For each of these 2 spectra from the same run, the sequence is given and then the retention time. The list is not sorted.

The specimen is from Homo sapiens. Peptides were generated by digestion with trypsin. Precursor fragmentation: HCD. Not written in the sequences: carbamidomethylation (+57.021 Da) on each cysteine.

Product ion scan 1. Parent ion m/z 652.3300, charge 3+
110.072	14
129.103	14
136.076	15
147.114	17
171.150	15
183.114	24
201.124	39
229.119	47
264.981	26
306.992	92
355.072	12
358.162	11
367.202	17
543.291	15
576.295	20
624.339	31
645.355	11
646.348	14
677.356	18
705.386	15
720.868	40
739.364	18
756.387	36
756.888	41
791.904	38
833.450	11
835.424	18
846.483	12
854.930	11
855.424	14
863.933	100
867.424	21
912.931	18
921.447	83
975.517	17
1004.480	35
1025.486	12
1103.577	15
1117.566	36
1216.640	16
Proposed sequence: LN[+0.9840]GSAASHVLHQDSGLGYK (confidence 99%)
What each peak is: 863.933 (y17++); 921.447 (y18++); 229.119 (b2+); 756.888 (y14++ M+1); 720.868 (y13++); 201.124 (a2+); 791.904 (y15++); 756.387 (y14++); 1117.566 (y10+); 1004.480 (y9+); 624.339 (y6+); 867.424 (y8+); 576.295 (y17+++); 835.424 (y16++); 739.364 (y7+); 912.931 (y18-NH3++); 677.356 (y12++); 367.202 (y3+); 147.114 (y1+); 1216.640 (y11+); 136.076 (imm. Y); 855.424 (y17-NH3++); 129.103 (y1-H2O+); 110.072 (imm. H); 854.930 (y17-H2O++)
RT (min): 34.8

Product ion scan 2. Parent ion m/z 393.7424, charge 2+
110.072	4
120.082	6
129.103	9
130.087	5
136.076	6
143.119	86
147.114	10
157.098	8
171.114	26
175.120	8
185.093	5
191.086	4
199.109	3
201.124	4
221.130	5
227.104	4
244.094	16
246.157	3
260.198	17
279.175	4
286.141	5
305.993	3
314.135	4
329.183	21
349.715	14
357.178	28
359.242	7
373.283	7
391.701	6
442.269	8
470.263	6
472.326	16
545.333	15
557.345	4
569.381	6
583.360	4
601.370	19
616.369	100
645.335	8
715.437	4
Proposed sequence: AVAGDIIK (confidence 99%)
What each peak is: 616.369 (y6+); 143.119 (a2+); 357.178 (internal AGDI); 171.114 (b2+); 260.198 (y2+); 244.094 (internal AGD); 545.333 (y5+); 147.114 (y1+); 129.103 (y1-H2O+); 373.283 (y3+); 286.141 (internal GDI); 130.087 (y1-NH3+); 715.437 (y7+)
RT (min): 29.7